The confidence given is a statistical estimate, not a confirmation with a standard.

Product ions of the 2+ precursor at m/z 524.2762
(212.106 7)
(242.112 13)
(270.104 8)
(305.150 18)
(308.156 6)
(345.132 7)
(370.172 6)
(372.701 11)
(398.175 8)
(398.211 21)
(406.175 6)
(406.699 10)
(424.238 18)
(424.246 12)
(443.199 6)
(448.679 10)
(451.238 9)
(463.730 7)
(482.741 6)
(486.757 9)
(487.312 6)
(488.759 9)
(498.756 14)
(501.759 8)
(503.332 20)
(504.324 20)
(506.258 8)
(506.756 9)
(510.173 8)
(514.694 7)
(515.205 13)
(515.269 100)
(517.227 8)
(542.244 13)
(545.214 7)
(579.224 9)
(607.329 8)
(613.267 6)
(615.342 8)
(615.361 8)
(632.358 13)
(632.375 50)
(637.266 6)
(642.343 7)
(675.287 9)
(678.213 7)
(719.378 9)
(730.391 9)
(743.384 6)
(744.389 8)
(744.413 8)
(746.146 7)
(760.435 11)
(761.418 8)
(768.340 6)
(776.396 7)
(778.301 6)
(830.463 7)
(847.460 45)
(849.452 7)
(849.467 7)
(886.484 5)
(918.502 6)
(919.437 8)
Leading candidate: EASQEISRK (0.99)
Modifications: none
Monoisotopic mass: 1046.5356 Da
Explained intensity: 36%
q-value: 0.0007
Protein: Adenylosuccinate lyase (NEF87_003996, A0ABY6HW12)
Peak assignments:
503.33,y4
632.38,y5
760.44,y6
847.46,y7
424.24,y7++
918.50,y8
615.34,y5-NH3
451.24,y8-NH3++
515.27,precursor-H2O++

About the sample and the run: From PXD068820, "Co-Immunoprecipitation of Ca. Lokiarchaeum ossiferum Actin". The sample derives from Candidatus Lokiarchaeum ossiferum. Sample details: material: formaldehyde-crosslinked cell lysate; treatment: IgG beads (control); extract: immunoprecipitation, on-bead digest. Digestion of the proteins employed trypsin. The experiment used timsTOF HT as its mass spectrometer.